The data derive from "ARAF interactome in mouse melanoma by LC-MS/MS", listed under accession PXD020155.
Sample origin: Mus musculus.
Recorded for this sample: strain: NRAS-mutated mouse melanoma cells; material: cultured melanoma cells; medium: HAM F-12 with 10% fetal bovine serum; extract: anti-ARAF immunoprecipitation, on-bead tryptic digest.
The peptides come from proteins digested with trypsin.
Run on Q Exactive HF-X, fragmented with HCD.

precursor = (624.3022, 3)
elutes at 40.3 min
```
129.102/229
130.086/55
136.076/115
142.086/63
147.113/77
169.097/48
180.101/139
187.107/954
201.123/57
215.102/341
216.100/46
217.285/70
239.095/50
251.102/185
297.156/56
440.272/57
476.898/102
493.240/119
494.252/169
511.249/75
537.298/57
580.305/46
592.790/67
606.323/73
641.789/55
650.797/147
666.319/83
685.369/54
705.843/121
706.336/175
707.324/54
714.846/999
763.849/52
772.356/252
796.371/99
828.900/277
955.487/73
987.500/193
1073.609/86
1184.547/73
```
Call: DVLDPFNDEEKERHK (confident)
PTMs: none
Matched intensity: 63%
Species: Mus musculus
Neutral mass: 1869.885 Da
Order taken from the database: D1-V2, N7-D8, E9-E12, R13-H14
Fragment matches:
| m/z | ion |
|---|---|
| 129.102 | y1-H2O |
| 130.086 | y1-NH3 |
| 147.113 | y1 |
| 187.107 | a2 |
| 215.102 | b2 |
| 440.272 | y3 |
| 592.790 | y9(2+) |
| 666.319 | y10(2+) |
| 705.843 | y11-H2O(2+) |
| 706.336 | y11-NH3(2+) |
| 714.846 | y11(2+) |
| 763.849 | y12-NH3(2+) |
| 772.356 | y12(2+) |
| 828.900 | y13(2+) |
| 955.487 | y7 |